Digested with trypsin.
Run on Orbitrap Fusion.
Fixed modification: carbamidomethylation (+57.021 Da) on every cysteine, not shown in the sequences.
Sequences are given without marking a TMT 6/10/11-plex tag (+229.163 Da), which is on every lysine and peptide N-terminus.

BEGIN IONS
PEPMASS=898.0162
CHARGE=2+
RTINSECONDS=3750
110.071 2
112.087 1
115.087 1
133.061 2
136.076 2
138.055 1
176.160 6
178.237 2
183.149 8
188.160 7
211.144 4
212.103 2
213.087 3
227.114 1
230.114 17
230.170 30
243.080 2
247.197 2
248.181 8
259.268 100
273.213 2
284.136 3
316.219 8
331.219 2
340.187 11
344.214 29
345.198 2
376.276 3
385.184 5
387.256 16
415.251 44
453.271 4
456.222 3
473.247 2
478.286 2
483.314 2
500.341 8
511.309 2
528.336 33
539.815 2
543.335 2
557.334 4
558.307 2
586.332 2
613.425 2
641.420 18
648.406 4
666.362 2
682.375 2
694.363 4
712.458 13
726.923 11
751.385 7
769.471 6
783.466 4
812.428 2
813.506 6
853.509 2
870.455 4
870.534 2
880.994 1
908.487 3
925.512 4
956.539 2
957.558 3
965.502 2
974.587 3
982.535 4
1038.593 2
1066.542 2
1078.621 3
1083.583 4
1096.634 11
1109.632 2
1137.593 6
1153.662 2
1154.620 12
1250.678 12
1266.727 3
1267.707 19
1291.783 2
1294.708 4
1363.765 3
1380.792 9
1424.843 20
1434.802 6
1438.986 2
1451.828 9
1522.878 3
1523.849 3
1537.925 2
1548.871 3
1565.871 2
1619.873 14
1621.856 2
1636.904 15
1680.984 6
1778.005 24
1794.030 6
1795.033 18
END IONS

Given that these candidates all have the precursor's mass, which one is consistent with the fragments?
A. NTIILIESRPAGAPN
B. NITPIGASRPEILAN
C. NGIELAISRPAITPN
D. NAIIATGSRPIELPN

D

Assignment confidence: secure, 99%
What each peak is:
- immonium R-NH3, 112.087
- y1, 133.061
- PI-CO internal, 183.149
- PI internal, 211.144
- y2-H2O, 212.103
- y2-NH3, 213.087
- y2, 230.114
- whole tag, 230.170
- a1, 316.219
- PIE internal, 340.187
- b1, 344.214
- a2, 387.256
- b2, 415.251
- PIEL internal, 453.271
- a3, 500.341
- b3-NH3, 511.309
- b3, 528.336
- b9²⁺, 557.334
- a4, 613.425
- b4, 641.420
- y6, 682.375
- b5, 712.458
- b12²⁺, 726.923
- b13²⁺, 783.466
- b6, 813.506
- b7, 870.534
- y8-NH3, 908.487
- y8, 925.512
- b8, 957.558
- y9-NH3, 965.502
- y9, 982.535
- y10, 1083.583
- b9-NH3, 1096.634
- y11-NH3, 1137.593
- y11, 1154.620
- y12-NH3, 1250.678
- y12, 1267.707
- y13-NH3, 1363.765
- y13, 1380.792
- y14, 1451.828
- precursor, 1795.033